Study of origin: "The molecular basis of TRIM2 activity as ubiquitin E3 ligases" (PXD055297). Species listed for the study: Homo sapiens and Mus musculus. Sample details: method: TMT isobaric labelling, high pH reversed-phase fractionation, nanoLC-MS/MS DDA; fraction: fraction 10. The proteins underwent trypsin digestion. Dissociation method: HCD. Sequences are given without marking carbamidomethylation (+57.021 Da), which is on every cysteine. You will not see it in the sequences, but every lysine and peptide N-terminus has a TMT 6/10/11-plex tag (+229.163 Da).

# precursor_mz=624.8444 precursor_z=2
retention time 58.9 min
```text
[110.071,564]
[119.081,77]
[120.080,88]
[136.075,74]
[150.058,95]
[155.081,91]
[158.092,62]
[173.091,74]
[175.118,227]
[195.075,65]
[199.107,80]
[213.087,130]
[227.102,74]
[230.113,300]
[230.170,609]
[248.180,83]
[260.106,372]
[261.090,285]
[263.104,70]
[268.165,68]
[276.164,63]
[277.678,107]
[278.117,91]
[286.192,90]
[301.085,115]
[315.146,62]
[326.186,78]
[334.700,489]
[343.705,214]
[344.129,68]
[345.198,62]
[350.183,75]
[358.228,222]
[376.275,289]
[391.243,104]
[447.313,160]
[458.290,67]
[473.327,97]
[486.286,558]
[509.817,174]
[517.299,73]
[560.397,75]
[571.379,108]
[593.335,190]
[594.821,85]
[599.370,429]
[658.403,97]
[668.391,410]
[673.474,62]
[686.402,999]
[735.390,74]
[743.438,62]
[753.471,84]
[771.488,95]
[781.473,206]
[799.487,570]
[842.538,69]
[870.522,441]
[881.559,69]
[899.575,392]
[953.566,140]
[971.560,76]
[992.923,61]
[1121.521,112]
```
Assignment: QQISLATQM
Confidence: confident
Modifications: only the fixed ones | Formula: C50[13C]4H94N13[15N]O17S | Monoisotopic mass: 1247.6747 Da | Bonds covered: 8 of 8 | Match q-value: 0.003 | Precursor neutral mass: 1247.674 Da | Termini: one end was not made by the enzyme | Order not fixed by the main ion series: none
What each peak is:
```text
[110.071,564] = unassigned
[119.081,77] = unassigned
[120.080,88] = unassigned
[136.075,74] = unassigned
[150.058,95] = y1
[155.081,91] = AT-H2O internal
[158.092,62] = unassigned
[173.091,74] = AT internal
[175.118,227] = unassigned
[195.075,65] = unassigned
[199.107,80] = unassigned
[213.087,130] = unassigned
[227.102,74] = unassigned
[230.113,300] = TQ internal
[230.170,609] = tag ion
[248.180,83] = unassigned
[260.106,372] = y2-H2O
[261.090,285] = y2-NH3
[263.104,70] = unassigned
[268.165,68] = unassigned
[276.164,63] = unassigned
[277.678,107] = unassigned
[278.117,91] = y2
[286.192,90] = unassigned
[301.085,115] = unassigned
[315.146,62] = unassigned
[326.186,78] = unassigned
[334.700,489] = unassigned
[343.705,214] = unassigned
[344.129,68] = unassigned
[345.198,62] = unassigned
[350.183,75] = unassigned
[358.228,222] = b1
[376.275,289] = unassigned
[391.243,104] = unassigned
[447.313,160] = unassigned
[458.290,67] = a2
[473.327,97] = unassigned
[486.286,558] = b2
[509.817,174] = unassigned
[517.299,73] = unassigned
[560.397,75] = unassigned
[571.379,108] = a3
[593.335,190] = unassigned
[594.821,85] = unassigned
[599.370,429] = b3
[658.403,97] = a4
[668.391,410] = b4-H2O
[673.474,62] = unassigned
[686.402,999] = b4
[735.390,74] = unassigned
[743.438,62] = unassigned
[753.471,84] = unassigned
[771.488,95] = a5
[781.473,206] = b5-H2O
[799.487,570] = b5
[842.538,69] = unassigned
[870.522,441] = b6
[881.559,69] = unassigned
[899.575,392] = unassigned
[953.566,140] = b7-H2O
[971.560,76] = unassigned
[992.923,61] = unassigned
[1121.521,112] = unassigned
```